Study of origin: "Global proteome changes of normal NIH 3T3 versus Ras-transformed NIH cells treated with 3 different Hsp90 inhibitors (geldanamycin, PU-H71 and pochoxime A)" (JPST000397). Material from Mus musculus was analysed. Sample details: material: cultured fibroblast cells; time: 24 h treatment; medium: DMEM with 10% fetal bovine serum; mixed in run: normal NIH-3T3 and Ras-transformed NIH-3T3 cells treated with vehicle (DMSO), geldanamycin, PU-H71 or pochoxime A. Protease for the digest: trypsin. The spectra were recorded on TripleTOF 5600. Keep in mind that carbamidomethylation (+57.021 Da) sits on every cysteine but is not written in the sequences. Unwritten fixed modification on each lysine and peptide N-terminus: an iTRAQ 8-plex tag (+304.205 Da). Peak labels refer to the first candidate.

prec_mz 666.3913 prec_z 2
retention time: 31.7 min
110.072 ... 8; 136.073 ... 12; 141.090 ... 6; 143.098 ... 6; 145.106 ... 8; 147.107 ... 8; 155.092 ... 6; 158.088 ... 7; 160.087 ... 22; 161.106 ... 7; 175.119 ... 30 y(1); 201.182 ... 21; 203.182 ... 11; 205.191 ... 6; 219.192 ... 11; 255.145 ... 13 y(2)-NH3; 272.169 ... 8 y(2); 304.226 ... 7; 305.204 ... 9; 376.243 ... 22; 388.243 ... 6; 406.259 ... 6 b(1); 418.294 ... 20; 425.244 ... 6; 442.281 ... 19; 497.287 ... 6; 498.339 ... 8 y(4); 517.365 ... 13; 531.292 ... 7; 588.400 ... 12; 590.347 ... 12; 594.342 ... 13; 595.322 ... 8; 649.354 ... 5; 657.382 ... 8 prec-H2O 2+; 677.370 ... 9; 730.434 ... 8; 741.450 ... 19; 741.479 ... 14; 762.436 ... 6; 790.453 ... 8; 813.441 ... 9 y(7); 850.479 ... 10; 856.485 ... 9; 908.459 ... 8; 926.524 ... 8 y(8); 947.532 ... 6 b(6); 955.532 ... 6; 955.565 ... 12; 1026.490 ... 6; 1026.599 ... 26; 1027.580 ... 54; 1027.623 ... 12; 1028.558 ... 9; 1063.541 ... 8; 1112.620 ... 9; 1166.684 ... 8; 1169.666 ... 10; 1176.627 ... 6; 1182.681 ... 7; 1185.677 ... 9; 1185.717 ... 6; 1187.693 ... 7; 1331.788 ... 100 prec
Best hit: TLGEELLPR (0.90)
Molecular formula: C52[13C]7H102N15[15N]O18; Theoretical neutral mass: 1330.7763 Da; Mass error: -6.2 ppm; Bonds covered: 6 of 8; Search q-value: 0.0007; Protein: Huntingtin-interacting protein 1 (Hip1, Q8VD75); Residues: 754-762; Species: Mus musculus; Stretches of unproven order: G3-E5